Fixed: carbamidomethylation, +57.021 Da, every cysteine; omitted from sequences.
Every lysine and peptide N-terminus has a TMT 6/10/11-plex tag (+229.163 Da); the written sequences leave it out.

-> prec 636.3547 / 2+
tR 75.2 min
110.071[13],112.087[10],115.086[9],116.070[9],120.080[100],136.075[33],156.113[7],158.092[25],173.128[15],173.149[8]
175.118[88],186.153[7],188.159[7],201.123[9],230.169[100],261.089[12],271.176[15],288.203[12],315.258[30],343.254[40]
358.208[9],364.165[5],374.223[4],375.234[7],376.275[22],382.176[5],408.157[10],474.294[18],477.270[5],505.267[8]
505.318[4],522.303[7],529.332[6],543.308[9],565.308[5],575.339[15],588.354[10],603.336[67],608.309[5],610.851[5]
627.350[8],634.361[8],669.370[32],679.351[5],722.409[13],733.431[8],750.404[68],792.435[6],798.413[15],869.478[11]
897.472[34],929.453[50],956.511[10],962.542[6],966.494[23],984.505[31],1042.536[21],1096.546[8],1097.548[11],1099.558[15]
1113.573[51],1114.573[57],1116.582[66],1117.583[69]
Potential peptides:
1) IMEFFSLR | 0.99
Modifications: only the fixed ones | Monoisotopic mass: 1270.6947 Da | Matched intensity: 64% | Bond coverage: 7 of 7 | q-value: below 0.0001 | From protein: 11-beta-hydroxysteroid dehydrogenase 1 (Hsd11b1, P50172) | Protein's organism: Mus musculus | Precursor neutral mass: 1270.695 Da | Residues whose order the peaks leave open: none
Peak annotations: imm. F 120.080; cleaved tag 230.169; y1 175.118; b4 750.404; b3 603.336; y7 929.453; b1 343.254; b5 897.472; y5 669.370; b6 984.505; a1 315.258; y1-NH3 158.092; b6-H2O 966.494; b2 474.294; internal SL-CO 173.128; a3 575.339; y2-NH3 271.176; y6 798.413; a4 722.409; internal ME 261.089; y2 288.203; a5 869.478; imm. R-NH3 112.087; internal MEF 408.157; a6 956.511; internal SL 201.123; y3-NH3 358.208; p-H2O²⁺ 627.350; y3 375.234; y4 522.303; internal FFS 382.176; internal FFS-H2O 364.165

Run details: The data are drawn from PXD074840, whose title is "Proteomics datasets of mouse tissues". The sample was obtained from Mus musculus. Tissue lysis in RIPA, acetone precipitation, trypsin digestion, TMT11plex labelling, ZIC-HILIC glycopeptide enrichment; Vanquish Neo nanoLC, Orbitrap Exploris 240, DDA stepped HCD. Proteins were digested with trypsin. MS2 spectra: HCD, acquired on Orbitrap Exploris 240.